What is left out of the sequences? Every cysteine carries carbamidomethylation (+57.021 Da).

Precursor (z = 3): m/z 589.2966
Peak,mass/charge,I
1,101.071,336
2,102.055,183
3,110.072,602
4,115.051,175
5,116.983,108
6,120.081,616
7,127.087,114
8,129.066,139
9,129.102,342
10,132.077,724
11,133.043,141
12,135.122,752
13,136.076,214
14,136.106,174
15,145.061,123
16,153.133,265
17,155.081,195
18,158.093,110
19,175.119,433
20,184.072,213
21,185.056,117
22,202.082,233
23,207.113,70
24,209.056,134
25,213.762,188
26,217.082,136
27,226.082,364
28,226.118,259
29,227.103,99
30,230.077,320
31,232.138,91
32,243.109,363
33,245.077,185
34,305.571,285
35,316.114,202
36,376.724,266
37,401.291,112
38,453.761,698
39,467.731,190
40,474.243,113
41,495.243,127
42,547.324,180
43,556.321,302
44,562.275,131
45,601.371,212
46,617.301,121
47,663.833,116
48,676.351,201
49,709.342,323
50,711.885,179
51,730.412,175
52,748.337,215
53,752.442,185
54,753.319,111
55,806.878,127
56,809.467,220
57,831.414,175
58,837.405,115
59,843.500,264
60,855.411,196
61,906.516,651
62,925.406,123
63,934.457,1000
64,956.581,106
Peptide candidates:
1) NDNAEEHLLEAENK[Label:13C(6)]K[Label:13C(6)] - 0.99
Formula: C60[13C]12H116N22O29 | Monoisotopic mass: 1764.8681 Da | Intensity explained: 24% | Protein match: B-cell receptor-associated protein 29 (Bcap29, Q61334) | Location: 164-178 | Measured neutral mass: 1764.868 Da | Stretches of unproven order: N1-D2, A4-E6, A11-E12, N13-K14
What each peak is:
  102.06 immonium E
  110.07 immonium H
  135.12 y1-H2O
  136.11 y1-NH3
  153.13 y1
  202.08 a2
  230.08 b2
  401.29 y3
  547.32 y9^2+
  601.37 y5
  711.89 y12^2+
  730.41 y6
  843.50 y7
  956.58 y8

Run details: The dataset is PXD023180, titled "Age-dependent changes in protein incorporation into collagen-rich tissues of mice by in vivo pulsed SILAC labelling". Derived from Mus musculus. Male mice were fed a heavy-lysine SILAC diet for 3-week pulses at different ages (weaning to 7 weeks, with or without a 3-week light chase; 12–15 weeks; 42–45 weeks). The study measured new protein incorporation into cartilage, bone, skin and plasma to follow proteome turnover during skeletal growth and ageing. Sample conditions: treatment: pulsed SILAC heavy lysine diet. The digestion used trypsin. Fragmentation | HCD.